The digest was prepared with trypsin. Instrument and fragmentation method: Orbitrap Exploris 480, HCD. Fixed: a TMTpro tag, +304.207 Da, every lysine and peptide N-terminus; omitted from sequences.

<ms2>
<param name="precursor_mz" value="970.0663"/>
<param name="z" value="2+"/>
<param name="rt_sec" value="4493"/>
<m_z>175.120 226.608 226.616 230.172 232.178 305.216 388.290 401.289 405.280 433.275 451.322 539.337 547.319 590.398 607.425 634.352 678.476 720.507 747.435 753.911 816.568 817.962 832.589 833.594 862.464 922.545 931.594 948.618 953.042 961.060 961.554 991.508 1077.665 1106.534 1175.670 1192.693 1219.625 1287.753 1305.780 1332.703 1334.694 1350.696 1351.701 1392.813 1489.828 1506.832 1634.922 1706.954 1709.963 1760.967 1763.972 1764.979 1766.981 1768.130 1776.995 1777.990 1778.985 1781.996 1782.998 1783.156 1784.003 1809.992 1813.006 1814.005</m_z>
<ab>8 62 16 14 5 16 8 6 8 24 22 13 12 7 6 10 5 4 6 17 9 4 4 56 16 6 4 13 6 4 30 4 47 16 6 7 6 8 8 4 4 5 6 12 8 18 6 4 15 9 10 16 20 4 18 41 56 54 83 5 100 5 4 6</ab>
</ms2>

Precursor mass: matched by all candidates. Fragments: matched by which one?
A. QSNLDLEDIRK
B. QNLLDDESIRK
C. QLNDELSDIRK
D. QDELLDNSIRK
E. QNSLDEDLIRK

E: QNSLDEDLIRK. Looking at matched b and y ions, we get 15 for A, 10 for B, 8 for C, 8 for D and 19 for E.

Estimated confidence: 99%
Fragment ions:
tag ion: 305.216
a1: 405.280
b1: 433.275
y1: 451.322
y6^2+: 539.337
b2: 547.319
y2-17: 590.398
y2: 607.425
b3: 634.352
y3: 720.507
b4: 747.435
y4-17: 816.568
y4: 833.594
b5: 862.464
y5-17: 931.594
y5: 948.618
precursor-18^2+: 961.060
precursor-17^2+: 961.554
b6: 991.508
y6: 1077.665
b7: 1106.534
y7-17: 1175.670
y7: 1192.693
b8: 1219.625
y8: 1305.780
b9: 1332.703
y9: 1392.813
y10-17: 1489.828